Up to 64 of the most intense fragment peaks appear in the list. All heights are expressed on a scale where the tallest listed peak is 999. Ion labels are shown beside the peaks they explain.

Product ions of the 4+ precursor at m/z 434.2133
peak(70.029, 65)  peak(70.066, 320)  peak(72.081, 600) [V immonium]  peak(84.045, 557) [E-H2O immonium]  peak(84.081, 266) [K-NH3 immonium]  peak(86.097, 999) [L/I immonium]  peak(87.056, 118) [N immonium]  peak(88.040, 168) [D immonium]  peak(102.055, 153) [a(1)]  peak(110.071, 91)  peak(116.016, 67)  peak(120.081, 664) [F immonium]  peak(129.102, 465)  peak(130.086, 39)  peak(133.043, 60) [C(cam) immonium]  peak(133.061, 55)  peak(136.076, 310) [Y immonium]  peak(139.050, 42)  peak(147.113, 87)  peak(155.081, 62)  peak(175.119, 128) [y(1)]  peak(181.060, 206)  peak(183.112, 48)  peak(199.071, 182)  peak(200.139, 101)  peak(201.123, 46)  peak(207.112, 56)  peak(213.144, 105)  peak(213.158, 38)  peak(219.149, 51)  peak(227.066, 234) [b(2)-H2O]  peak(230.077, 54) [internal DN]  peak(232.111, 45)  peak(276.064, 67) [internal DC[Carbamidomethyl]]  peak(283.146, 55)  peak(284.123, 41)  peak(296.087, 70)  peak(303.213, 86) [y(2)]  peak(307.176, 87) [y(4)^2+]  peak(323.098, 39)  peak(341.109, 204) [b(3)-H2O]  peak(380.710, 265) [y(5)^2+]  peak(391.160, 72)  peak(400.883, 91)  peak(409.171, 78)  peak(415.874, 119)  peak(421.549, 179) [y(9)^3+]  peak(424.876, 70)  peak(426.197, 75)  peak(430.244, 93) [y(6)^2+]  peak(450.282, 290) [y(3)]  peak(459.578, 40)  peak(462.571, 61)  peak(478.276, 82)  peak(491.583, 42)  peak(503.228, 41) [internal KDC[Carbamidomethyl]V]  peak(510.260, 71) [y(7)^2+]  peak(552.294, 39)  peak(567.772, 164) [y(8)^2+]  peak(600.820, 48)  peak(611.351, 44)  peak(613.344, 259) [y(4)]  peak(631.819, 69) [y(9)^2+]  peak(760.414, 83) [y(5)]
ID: EDNIKDC[Carbamidomethyl]VFYFKR
Match probability: 0.99
Alternatives: none found
Elemental formula: C78H116N20O23S; Mass error: -0.1 ppm; Matched intensity: 66%; Cleavages seen: 9 of 12; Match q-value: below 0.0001; Organism: Cryptococcus neoformans; Neutral mass: 1732.824 Da; Residues the ladder does not order: E1-I4

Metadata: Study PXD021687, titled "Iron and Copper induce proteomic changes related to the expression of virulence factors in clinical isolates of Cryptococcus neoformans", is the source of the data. Taxon: Cryptococcus neoformans VNI. Sample conditions: strain: clinical isolate 2807 (VNI); material: cytoplasmic protein extract of yeast cells; medium: minimal medium. Proteins were proteolysed with trypsin. The instrument was Q Exactive HF.